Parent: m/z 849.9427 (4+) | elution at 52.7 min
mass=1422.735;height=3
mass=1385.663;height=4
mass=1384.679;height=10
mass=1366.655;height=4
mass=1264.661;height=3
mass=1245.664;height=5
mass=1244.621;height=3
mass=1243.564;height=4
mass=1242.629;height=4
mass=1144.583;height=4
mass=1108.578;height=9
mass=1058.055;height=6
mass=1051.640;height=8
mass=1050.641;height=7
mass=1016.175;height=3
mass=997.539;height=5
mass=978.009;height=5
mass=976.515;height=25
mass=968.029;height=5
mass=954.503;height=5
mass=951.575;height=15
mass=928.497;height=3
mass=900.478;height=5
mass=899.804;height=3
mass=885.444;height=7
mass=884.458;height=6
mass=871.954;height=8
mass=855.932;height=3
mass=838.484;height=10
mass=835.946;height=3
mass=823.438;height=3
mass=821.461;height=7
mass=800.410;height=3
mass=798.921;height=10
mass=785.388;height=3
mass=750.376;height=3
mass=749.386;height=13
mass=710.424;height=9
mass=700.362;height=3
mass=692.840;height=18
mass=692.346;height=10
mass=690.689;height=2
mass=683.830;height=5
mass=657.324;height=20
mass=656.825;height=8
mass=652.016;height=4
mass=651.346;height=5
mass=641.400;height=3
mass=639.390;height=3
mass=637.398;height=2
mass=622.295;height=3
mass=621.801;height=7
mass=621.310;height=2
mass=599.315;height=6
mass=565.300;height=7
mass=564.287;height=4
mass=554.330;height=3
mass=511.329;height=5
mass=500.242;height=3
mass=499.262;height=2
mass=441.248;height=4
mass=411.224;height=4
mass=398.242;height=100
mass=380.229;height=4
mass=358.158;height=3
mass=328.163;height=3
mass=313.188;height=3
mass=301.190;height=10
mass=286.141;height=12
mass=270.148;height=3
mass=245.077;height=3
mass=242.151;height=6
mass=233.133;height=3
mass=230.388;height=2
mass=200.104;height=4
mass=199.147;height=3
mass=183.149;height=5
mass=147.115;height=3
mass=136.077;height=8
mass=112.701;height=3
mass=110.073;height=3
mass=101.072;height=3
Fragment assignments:
  147.115 y1 +K
  954.503 y9
  800.410 y15++
  835.946 y16++ +A
  976.515 y19++ +PLA
  651.346 y19+++
  1058.055 y20++ +Y
  1108.578 y21++ +T
  899.804 y26+++
  286.141 b3 +DGL
  500.242 b5 +VD
  599.315 b6 +V
  700.362 b7 +T
  1264.661 b13-H2O
  101.072 immonium Q
  110.073 immonium H
  136.077 immonium Y
Leading candidate: DGLVDVTPLAEATYPLAAFQAALDHASRPGAMK
Confidence in the match: very likely
Calculated mass: 3395.7184 Da; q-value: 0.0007; Protein match: Dehydrogenase (C3Y92_11375, A0A4P6HR96); Residues: 289-321; Neutral mass: 3395.742 Da; Residues the ladder does not order: D1-L3, V4-D5, P8-A12, P15-A17, F19-D24, H25-M32
Probable second peptide in the scan: VVNGQTGEVLEDAALVLQAQLPPGK (3+), giving b2 199.147, y3 301.190, b3 313.188, y4 398.242, y5 511.329, y6 639.390, y7 710.424, b8 785.388, y8 838.484, b9 884.458, y9 951.575, b10 997.539, y10 1050.641

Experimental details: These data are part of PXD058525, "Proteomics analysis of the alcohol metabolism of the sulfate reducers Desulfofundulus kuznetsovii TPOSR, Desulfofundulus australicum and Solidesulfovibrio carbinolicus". Sample conditions: material: cells; genotype: wild type; treatment: electron donor: methanol; dose: 20 mM; medium: sulfate basal medium with cobalt and vitamin B12; time: mid-exponential phase. For digestion, trypsin was used. Measured on Orbitrap Exploris 480 (HCD).